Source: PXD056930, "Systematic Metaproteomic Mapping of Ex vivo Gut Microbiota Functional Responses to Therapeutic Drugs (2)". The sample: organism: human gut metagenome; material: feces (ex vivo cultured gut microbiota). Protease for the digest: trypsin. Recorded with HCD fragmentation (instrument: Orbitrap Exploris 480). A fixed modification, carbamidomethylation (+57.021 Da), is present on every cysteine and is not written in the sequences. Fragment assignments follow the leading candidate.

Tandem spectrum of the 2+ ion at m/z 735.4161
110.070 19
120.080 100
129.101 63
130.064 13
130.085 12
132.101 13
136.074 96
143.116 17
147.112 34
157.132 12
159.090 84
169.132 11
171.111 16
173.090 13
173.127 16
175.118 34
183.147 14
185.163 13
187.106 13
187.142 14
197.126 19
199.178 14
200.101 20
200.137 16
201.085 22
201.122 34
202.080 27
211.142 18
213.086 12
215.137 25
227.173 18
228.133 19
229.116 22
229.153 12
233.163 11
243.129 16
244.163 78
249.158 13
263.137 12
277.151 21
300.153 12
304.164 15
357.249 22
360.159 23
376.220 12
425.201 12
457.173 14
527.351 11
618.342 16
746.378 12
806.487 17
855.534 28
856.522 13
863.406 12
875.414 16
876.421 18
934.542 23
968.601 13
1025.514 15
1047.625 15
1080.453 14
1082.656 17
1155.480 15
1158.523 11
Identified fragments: y1 +K 147.112, y2 +P 244.163, y3 +L 357.249, y5 +AV 527.351, y8 +SQL 855.534, y9 +L 968.601, y10 +N 1082.656, b3 +SGG 202.080, y1-H2O 129.101, y1-NH3 130.085, W immonium 159.090
Rank 1: SGGWNLSQLAVLPK - 0.90
Calculated monoisotopic mass: 1468.8038 Da
Mass error: +9.4 ppm
Share of listed intensity explained: 27%
Backbone bonds with an ion: 8 of 13
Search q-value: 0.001
Measured neutral mass: 1468.818 Da